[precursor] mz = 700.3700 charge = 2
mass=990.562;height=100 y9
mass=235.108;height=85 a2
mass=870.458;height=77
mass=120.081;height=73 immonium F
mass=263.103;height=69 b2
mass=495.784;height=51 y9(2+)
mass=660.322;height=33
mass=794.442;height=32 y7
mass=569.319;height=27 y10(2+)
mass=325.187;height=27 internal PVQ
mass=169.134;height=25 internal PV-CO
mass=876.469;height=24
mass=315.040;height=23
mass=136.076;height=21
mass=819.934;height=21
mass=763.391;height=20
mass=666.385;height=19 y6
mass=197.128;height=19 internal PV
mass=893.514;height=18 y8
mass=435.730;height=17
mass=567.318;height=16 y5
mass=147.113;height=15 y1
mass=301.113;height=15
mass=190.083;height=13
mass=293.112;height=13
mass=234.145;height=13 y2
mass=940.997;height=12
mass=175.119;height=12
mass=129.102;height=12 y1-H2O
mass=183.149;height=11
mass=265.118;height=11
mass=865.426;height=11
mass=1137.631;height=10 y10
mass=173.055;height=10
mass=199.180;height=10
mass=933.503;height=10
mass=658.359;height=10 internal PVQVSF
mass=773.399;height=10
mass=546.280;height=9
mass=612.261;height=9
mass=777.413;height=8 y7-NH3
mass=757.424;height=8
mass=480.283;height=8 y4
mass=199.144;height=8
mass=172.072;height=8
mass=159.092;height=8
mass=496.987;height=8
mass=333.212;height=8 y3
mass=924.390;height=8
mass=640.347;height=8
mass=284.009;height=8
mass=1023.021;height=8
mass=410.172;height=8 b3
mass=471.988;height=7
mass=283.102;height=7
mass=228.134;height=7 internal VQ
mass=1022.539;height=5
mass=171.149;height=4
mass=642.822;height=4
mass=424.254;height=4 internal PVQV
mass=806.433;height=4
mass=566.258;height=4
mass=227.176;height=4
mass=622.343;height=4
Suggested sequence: DFFPVQVSFVSK
Confidence in the match: good, 90%
Modifications: none
Formula: C68H98N14O18
Calculated mass: 1398.7184 Da
Precursor mass error: +5.1 ppm
Protein match: Coatomer subunit delta (ARCN1, P48444)
Taxon: Homo sapiens
Precursor neutral mass: 1398.725 Da
Residues whose order the peaks leave open: D1-F2

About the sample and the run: Sample origin: Homo sapiens. Peptide fragmentation: HCD.